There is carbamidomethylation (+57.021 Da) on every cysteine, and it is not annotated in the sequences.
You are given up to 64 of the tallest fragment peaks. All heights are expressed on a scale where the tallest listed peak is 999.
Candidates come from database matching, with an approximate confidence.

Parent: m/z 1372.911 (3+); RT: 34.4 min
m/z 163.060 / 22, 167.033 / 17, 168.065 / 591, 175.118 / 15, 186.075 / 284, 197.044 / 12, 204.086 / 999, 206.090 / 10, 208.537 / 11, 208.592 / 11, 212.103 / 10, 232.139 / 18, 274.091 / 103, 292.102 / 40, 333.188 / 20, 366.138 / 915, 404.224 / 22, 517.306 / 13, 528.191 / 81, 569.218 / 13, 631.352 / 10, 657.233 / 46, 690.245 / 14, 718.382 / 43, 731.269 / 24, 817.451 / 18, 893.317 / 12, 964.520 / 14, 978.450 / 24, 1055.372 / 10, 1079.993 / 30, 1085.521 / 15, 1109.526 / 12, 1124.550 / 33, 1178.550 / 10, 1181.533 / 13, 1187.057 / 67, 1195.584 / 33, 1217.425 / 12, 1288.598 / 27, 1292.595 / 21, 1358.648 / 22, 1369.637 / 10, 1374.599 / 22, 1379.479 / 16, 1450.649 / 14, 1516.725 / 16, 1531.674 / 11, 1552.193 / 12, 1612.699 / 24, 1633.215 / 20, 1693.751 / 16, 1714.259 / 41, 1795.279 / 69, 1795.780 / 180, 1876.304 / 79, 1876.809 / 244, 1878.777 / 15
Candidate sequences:
  ITPNNNGTYACFVSNLATGR with an N-glycan of about 1947 Da, composition not settled - 90%
Measured neutral mass: 4115.711 Da
Peak assignments:
mz,ion
204.09,HexNAc
366.14,HexHexNAc
168.07,HexNAc-2H2O
186.08,HexNAc-H2O
528.19,Hex2HexNAc
1187.06,Y1 2+
718.38,y7
1195.58,y11
1124.55,y10
1288.60,Y2 2+
978.45,y18 2+
404.22,y4
1358.65,y12
333.19,y3
817.45,y8
232.14,y2
1516.73,y14
1085.52,Y0 2+
175.12,y1
964.52,y9
1450.65,Y4 2+
517.31,y5
1531.67,Y5 2+
212.10,internal PN
1178.55,y11-NH3
631.35,y6

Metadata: The sample was digested using trypsin. Fragmentation mode: HCD.